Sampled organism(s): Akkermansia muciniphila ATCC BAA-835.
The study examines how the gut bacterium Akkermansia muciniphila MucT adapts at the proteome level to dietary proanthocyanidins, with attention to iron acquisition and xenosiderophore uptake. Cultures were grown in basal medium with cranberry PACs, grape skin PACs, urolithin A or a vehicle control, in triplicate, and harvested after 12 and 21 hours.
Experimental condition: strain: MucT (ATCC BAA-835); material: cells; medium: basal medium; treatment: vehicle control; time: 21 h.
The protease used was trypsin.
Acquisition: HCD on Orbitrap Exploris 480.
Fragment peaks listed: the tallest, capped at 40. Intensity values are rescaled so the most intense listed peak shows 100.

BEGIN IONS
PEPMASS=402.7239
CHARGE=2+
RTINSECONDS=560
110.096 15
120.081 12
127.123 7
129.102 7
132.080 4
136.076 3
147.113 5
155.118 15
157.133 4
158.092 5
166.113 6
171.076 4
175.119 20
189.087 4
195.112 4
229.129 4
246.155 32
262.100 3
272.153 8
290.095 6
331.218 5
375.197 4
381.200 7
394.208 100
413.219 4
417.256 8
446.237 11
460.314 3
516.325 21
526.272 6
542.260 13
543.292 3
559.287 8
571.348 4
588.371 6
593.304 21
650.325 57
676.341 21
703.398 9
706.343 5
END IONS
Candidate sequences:
  TDQTIVK (90%)
Mass error: -7.0 ppm | Bond coverage: 4 of 6 | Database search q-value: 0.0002 | From protein: Alpha-2-macroglobulin domain protein (Amuc_1565, B2ULJ9) | Stretches of unproven order: T4-V6
Annotated peaks: 129.102: y1-H2O, 147.113: y1, 189.087: a2, 394.208: precursor-NH3++, 460.314: y4, 571.348: y5-NH3, 588.371: y5, 703.398: y6